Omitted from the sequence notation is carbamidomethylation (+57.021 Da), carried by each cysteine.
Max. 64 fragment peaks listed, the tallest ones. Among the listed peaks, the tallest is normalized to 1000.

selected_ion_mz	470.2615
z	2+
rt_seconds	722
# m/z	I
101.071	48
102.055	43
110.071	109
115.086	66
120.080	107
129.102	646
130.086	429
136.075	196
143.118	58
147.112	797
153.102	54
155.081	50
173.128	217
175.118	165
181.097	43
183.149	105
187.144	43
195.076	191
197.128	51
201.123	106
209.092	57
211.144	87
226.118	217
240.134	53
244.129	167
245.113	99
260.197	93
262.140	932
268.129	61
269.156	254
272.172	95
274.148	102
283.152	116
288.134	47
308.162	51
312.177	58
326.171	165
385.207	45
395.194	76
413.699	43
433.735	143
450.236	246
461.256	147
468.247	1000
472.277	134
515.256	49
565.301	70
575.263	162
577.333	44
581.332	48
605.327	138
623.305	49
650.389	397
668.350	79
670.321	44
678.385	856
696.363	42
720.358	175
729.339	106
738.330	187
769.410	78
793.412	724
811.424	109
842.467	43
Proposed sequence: AAPDLLDPK (prob. 50%)
Measured neutral mass: 938.508 Da
Peak annotations:
b5 468.25
y1 147.11
b8 793.41
y1-18 129.10
y1-17 130.09
b5-18 450.24
PDL internal 326.17
p-18^2 461.26
y4 472.28
a2 115.09
b3 240.13
b6 581.33
b7 696.36

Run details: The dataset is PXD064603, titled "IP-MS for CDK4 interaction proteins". The material is from Homo sapiens. Recorded for this sample: strain: HEK-293T; material: cells; genotype: Flag-CDK4 overexpression; treatment: anti-Flag immunoprecipitation; time: 48 h after transfection; extract: Flag M2-agarose pull-down, SDS-PAGE. Proteins were digested with trypsin. Tandem mass spectra were obtained on Orbitrap Fusion Lumos by means of HCD fragmentation.